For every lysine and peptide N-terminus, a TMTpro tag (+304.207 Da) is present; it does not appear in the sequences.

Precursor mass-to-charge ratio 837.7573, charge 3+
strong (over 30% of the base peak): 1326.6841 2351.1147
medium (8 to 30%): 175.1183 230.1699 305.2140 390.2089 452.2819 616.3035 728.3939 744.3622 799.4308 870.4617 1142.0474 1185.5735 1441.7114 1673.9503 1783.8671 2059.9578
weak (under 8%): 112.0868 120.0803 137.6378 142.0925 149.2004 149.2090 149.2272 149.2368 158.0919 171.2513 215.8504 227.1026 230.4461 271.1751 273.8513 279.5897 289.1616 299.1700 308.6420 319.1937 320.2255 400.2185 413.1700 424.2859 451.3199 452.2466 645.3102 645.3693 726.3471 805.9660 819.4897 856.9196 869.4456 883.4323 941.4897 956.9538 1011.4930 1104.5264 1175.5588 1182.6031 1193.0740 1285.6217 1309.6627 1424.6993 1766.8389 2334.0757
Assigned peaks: y13 = 1326.6841; y6 = 616.3035; y4 = 390.2089; y18 = 1783.8671; b8 = 1185.5735; b3 = 728.3939; b5 = 870.4617; tag ion = 305.2140; b1 = 452.2819; y20 = 2059.9578; b4 = 799.4308; y1 = 175.1183; y14 = 1441.7114; y7 = 744.3622; y13-17 = 1309.6627; y7-18 = 726.3471; y8-17 = 883.4323; imm F = 120.0803; y19^2 = 956.9538; y9-17 = 1011.4930; y18-17 = 1766.8389; imm R-17 = 112.0868; y17^2 = 856.9196; int(GLQ) = 299.1700; a1 = 424.2859; y3 = 289.1616; y1-17 = 158.0919; int(PE) = 227.1026
Possible identities:
#1 FFEAAAEDGAGLQRQPETGGR (99%)
Error: +1.0 ppm
Intensity explained: 63%
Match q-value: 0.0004
Residues whose order the peaks leave open: A6-E7, G9-R14, P16-E17

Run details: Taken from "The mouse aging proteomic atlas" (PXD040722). The sample material stems from Mus musculus. Conditions of this sample: strain: C57BL/6J; genotype: wild type; mixed in run: ages 6, 15, 24 and 30 months. Peptides were generated by digestion with trypsin. The spectra were recorded on Orbitrap Fusion Lumos.